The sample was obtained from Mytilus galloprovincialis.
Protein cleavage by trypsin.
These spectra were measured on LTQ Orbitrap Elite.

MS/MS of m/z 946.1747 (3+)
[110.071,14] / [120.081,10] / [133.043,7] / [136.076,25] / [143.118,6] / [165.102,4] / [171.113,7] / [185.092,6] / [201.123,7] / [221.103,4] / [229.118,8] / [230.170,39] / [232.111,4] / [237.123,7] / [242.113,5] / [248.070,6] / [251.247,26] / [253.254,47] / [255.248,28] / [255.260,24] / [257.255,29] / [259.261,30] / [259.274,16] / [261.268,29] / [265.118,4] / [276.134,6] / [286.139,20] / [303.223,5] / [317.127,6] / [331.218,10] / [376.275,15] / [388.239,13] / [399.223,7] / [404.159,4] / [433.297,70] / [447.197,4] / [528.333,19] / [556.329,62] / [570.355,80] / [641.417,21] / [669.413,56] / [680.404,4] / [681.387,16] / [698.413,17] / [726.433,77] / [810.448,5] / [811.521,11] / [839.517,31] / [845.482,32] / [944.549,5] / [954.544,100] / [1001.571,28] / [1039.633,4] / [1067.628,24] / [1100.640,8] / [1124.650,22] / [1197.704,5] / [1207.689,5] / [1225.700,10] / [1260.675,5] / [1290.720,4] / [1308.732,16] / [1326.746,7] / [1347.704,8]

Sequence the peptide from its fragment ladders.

The precursor's neutral mass is 2835.502 Da, given m/z 946.1747 and charge 3+.

y ladder from the C-terminus, baseline water + proton = 19.018:
y1 376.275: +357.257 = K(+229.16)
y2 433.297: +57.022 = G
y3 570.355: +137.058 = H
y4 698.413: +128.058 = Q
y5 845.482: +147.069 = F
y6 944.549: +99.067 = V
y7 1001.571: +57.022 = G
y8 1100.640: +99.069 = V
y9 1260.675: +160.035 = C(+57.02)
y10 1347.704: +87.029 = S
Gap from the last y ion to MH+: 1488.81 = a stretch that the mass alone does not identify

b series (read from the N-terminus; start 1.007, a proton):
b1 331.218: +330.211 = T with the terminal +229.16
b2 388.239: +57.021 = G
b4 556.329: +168.090 = a mass that would fit A + P
b5 669.413: +113.084 = L/I
b6 726.433: +57.020 = G
b7 839.517: +113.084 = L/I
b8 954.544: +115.027 = D
b9 1067.628: +113.084 = L/I
b10 1124.650: +57.022 = G
b11 1225.700: +101.050 = T
b12 1326.746: +101.046 = T

Joining the ladders at b 1326.746 and y 1347.704: 163.07 = Y

What the steps support is (tmt)-TG<gap 168.090>LGLDLGTTYSC(cam)VGVFQHGK(tmt); they leave the rest open. Read L as L or I.

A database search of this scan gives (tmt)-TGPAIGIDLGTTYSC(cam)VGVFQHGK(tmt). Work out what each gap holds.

PA accounts for the 168.090 gap (calc. 168.090).
Calculated mass 2835.499 Da; observed 2835.502 Da.

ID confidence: secure
Identified fragments: [(110.071, "H immonium"), (120.081, "F immonium"), (133.043, "C(cam) immonium"), (136.076, "Y immonium"), (143.118, "internal IG-CO"), (171.113, "internal IG"), (201.123, "internal ID-CO"), (229.118, "internal ID"), (230.170, "intact tag"), (237.123, "internal TY-CO"), (248.070, "internal SC(cam)"), (265.118, "internal TY"), (276.134, "internal FQ"), (286.139, "internal GID"), (303.223, "a1"), (317.127, "internal C(cam)VG"), (331.218, "b1"), (376.275, "y1"), (388.239, "b2"), (399.223, "internal IGID"), (404.159, "internal SC(cam)VG"), (433.297, "y2"), (528.333, "a4"), (556.329, "b4"), (570.355, "y3"), (641.417, "a5"), (669.413, "b5"), (680.404, "y4-H2O"), (681.387, "y4-NH3"), (698.413, "y4"), (726.433, "b6"), (811.521, "a7"), (839.517, "b7"), (845.482, "y5"), (944.549, "y6"), (954.544, "b8"), (1001.571, "y7"), (1039.633, "a9"), (1067.628, "b9"), (1100.640, "y8"), (1124.650, "b10"), (1197.704, "a11"), (1207.689, "b11-H2O"), (1225.700, "b11"), (1260.675, "y9"), (1308.732, "b12-H2O"), (1326.746, "b12"), (1347.704, "y10")]